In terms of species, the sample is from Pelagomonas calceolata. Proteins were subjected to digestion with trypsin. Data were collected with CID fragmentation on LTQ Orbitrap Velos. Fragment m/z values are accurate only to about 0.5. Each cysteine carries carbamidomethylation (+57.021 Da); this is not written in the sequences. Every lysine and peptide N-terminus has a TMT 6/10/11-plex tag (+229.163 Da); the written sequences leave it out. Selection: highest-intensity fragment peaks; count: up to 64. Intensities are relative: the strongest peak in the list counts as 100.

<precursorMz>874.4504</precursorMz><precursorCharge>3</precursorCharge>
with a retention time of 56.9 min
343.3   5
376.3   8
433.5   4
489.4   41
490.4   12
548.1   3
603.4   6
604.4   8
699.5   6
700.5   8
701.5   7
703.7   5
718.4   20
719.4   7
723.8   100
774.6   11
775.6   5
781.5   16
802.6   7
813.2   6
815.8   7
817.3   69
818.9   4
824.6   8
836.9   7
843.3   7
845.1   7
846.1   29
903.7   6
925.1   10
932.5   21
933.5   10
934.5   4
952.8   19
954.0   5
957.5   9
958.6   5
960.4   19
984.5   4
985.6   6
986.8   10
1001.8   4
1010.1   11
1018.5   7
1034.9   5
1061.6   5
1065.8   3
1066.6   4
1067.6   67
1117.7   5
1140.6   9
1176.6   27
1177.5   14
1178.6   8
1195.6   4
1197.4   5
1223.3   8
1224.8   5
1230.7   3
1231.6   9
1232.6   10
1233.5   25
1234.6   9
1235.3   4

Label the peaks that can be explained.
343.3: b1, 376.3: y1, 489.4: y2, 490.4: y2 13C, 603.4: b3, 604.4: y3, 718.4: b4, 719.4: b4 13C, 723.8: y11 2+, 774.6: y5, 775.6: y5 13C, 802.6: b12 2+, 817.3: b5, 903.7: y6, 932.5: b6, 933.5: b6 13C, 952.8: y15 2+, 960.4: b15 2+, 1061.6: b7, 1176.6: b8, 1177.5: b8 13C, 1233.5: b9, 1234.6: b9 13C

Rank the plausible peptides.
LMEDVDEDGLTRDEAVDLK
P(correct): 99%

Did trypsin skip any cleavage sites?
Number missed: 1, directly after R12.

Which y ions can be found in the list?
y1, y2, y3, y5, y6, y11 and y15.

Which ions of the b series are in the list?
b1, b3, b4, b5, b6, b7, b8, b9, b12 and b15.

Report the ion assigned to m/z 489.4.
m/z 489.4: y2, the last 2 residues (LK), charge 1+.